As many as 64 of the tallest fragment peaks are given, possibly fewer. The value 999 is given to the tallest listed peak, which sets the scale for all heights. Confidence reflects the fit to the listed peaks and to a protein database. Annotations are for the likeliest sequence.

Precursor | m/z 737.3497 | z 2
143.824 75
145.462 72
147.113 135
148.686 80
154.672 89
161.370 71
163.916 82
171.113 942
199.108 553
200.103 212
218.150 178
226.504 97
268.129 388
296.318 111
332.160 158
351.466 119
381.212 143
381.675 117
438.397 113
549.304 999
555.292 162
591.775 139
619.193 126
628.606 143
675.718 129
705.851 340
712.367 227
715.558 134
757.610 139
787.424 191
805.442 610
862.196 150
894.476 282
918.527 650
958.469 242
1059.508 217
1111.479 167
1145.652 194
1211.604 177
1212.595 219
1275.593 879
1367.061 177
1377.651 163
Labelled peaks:
147.113: y(1)
171.113: a(2)
199.108: b(2)
218.150: y(2)
268.129: b(3)-H2O
332.160: internal-YPA
381.212: y(3)
549.304: y(5)
712.367: y(6)
894.476: y(8)-CH4SO
958.469: y(8)
1275.593: y(11)
Putative peptide: PTSETVM(ox)YPAYAK, almost certain, 99%
Elemental formula: C66H100N14O22S
Theoretical neutral mass: 1472.6857 Da
Error: -0.6 ppm
Explained intensity: 48%
Bond coverage: 7 of 12
Species: Mus musculus
Neutral mass: 1472.685 Da

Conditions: The sample analysed here came from Mus musculus. Experimental condition: material: RNA pull-down eluate from differentiated neuronal cell lysate; extract: desthiobiotinylated RNA affinity purification. Proteolytic enzyme: trypsin. Spectrometer: Q Exactive HF. The peak lists were processed by MaxQuant, which moves fragments of known charge to their 1+ m/z.